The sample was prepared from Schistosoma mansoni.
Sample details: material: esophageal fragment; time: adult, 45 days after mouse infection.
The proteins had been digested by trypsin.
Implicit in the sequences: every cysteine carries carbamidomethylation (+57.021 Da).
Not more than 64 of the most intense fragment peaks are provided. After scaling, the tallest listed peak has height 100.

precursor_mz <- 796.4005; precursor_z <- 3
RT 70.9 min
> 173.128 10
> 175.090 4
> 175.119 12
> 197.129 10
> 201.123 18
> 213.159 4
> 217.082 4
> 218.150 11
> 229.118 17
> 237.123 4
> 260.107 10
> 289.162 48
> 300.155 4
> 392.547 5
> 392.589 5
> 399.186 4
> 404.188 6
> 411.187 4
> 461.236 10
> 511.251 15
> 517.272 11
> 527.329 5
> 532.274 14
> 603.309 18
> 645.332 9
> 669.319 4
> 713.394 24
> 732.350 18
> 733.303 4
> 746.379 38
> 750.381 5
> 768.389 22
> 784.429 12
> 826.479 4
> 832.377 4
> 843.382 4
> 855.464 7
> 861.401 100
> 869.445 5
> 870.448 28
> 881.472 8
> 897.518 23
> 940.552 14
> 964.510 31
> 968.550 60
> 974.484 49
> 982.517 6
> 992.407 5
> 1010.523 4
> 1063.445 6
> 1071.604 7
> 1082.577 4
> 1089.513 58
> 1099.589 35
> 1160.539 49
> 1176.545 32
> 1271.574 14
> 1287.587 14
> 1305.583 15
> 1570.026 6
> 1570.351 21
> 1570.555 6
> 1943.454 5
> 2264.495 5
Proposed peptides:
1. RKLEADLAAMQADLEEAANEAK, probability 0.99
Modified residues: none; Formula: C99H167N29O37S; Calculated mass: 2386.1798 Da; Precursor mass error: -0.1 ppm; Matched intensity: 56%; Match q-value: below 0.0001; Observed mass: 2386.180 Da; Residues whose order the peaks leave open: R1-E4, A5-D6, N19-E20, A21-K22
Peak labels:
m/z 218.150: y2
m/z 461.236: y4
m/z 532.274: y5
m/z 603.309: y6
m/z 732.350: y7
m/z 861.401: y8
m/z 974.484: y9
m/z 1089.513: y10
m/z 1160.539: y11
m/z 527.329: b4
m/z 713.394: b6
m/z 826.479: b7
m/z 897.518: b8
m/z 968.550: b9
m/z 1099.589: b10
m/z 201.123: y2-NH3
m/z 843.382: y8-H2O
m/z 1271.574: y12-NH3
m/z 1082.577: b10-NH3
m/z 940.552: a9
m/z 1071.604: a10
m/z 229.118: int(DL)
m/z 260.107: int(MQ)
m/z 300.155: int(ADL)
Probably mixed in: APAGGIDSVLTVESDIDTQLDNR, charge 3, m/z 796.06; its peaks: y1 175.119, y2 289.162, y3 404.188, y4 517.272, y5 645.332, b8 669.319, y6 746.379, b9 768.389, b10 881.472, b11 982.517, y10 1176.545